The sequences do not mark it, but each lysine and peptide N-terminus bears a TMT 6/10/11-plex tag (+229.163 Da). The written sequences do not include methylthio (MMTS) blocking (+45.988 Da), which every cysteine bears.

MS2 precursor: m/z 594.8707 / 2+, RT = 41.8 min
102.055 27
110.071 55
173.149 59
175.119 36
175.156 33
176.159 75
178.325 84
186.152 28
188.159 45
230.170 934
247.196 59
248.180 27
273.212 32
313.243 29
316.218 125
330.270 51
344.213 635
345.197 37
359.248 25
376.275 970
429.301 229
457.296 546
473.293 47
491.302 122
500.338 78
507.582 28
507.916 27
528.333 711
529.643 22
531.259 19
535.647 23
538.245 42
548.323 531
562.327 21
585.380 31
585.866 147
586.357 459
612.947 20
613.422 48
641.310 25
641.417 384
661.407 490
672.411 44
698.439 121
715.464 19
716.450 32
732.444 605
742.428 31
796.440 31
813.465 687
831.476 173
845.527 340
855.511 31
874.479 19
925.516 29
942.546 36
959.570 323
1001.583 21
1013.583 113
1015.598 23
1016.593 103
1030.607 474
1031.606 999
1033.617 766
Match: NLALGDK
Confidence in the match: 99%
Other contenders: nothing close
Calculated monoisotopic mass: 1187.7280 Da
Mass error: -0.9 ppm
Matched intensity: 66%
Observed mass: 1187.727 Da
Fragment ions: 376.275 is y1; 230.170 is tag ion; 528.333 is b3; 813.465 is b6; 344.213 is b1; 732.444 is y5; 457.296 is b2; 548.323 is y3; 661.407 is y4; 586.357 is precursor-NH3++; 641.417 is b4; 845.527 is y6; 429.301 is a2; 585.866 is precursor-H2O++; 316.218 is a1; 491.302 is y2; 698.439 is b5; 500.338 is a3; 613.422 is a4; 473.293 is y2-H2O; 796.440 is b6-NH3; 359.248 is y1-NH3

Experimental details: Biological source: Mus musculus. The study asks how the natural compound Corylin delays aging in mice, using proteome, phosphoproteome and lysine acetylome profiling of quadriceps, kidney and liver from male and female mice. Young, aged, and aged Corylin-treated mice are compared, with samples multiplexed by TMT 10-plex labeling alongside a pooled reference channel. These runs are the phosphoproteome part. Recorded for this sample: strain: C57BL/6J; material: quadriceps muscle; extract: TiO2 phosphopeptide enrichment (acetyl-lysine flow-through); sex: female; mixed groups: young, aged, aged + Corylin, pooled reference. enzyme=trypsin. The instrument was Orbitrap Fusion Lumos.